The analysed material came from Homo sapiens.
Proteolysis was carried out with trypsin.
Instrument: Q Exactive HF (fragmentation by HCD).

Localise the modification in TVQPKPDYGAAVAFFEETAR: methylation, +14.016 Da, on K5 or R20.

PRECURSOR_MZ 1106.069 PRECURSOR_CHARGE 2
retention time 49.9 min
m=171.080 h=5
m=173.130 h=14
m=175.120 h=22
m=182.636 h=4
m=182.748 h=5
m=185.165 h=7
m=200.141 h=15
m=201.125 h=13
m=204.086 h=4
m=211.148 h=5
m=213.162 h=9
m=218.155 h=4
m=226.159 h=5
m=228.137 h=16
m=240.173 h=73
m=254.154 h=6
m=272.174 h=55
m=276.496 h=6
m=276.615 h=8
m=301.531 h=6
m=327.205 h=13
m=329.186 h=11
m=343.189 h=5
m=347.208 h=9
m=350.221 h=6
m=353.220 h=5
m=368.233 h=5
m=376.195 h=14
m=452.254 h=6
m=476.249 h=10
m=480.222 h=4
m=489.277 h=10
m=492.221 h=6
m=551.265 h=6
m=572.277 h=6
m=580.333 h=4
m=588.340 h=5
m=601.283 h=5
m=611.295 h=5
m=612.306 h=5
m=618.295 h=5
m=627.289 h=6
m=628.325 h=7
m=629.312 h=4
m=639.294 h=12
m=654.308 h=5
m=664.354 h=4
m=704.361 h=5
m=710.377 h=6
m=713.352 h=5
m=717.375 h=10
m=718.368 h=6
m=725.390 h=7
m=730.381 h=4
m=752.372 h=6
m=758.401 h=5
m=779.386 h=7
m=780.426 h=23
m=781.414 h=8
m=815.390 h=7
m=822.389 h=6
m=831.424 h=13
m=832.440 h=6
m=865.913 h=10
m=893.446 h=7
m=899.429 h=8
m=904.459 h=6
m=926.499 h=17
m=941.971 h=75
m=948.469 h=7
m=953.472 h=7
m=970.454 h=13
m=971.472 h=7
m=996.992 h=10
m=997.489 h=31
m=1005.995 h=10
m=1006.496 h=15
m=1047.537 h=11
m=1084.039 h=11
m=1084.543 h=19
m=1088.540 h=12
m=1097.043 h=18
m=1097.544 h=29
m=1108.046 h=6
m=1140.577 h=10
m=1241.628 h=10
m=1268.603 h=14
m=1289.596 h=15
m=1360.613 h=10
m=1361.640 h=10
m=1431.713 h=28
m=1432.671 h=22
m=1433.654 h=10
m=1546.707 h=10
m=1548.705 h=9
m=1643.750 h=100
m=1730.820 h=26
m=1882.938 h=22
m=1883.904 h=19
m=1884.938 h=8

Looking at b7 at 780.426, y13 at 1431.713 and y15 at 1643.750, the match is with K5, not with R20. TVQPK(me)PDYGAAVAFFEETAR, with K5 as the site.

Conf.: fairly high
Peak identities: 173.130 = a2; 175.120 = y1; 201.125 = b2; 240.173 = PK(me) internal; 329.186 = b3; 347.208 = y3; 368.233 = QPK(me) internal; 452.254 = PK(me)PD internal; 476.249 = y4; 730.381 = b14²⁺; 752.372 = y6; 780.426 = b7; 822.389 = y15²⁺; 893.446 = y16²⁺; 899.429 = y7; 941.971 = y17²⁺; 970.454 = y8; 996.992 = y18-H2O²⁺; 997.489 = y18-NH3²⁺; 1005.995 = y18²⁺; 1006.496 = y18²⁺ iso1; 1097.043 = precursor-H2O²⁺; 1097.544 = precursor-NH3²⁺; 1140.577 = y10; 1241.628 = b12; 1268.603 = y12; 1431.713 = y13; 1546.707 = y14; 1643.750 = y15; 1882.938 = y17